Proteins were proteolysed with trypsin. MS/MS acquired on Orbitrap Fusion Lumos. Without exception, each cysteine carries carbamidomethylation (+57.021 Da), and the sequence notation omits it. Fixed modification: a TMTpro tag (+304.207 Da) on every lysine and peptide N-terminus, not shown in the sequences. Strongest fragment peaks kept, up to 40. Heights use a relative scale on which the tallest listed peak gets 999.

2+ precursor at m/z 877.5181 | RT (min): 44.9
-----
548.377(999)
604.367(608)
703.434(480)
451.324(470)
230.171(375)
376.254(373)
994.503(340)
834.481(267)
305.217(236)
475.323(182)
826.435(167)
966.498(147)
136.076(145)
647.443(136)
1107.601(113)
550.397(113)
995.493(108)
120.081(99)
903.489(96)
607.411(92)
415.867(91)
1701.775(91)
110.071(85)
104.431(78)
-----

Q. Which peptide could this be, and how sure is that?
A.
* AVEVMCIVPK - almost certain

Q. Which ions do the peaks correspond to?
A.
intact tag: 305.22
b1: 376.25
y1: 451.32
b2: 475.32
y2: 548.38
b3: 604.37
y3: 647.44
b4: 703.43
b5: 834.48
b6: 994.50
b7: 1107.60

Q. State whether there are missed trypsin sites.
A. Missed cleavages: none.

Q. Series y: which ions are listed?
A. y1, y2 and y3.

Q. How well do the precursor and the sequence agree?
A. m/z calculated: 877.5136. Resulting error: +5.1 ppm.

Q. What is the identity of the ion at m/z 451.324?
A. The ion y1 accounts for m/z 451.324: the last residue (K), charge 1+.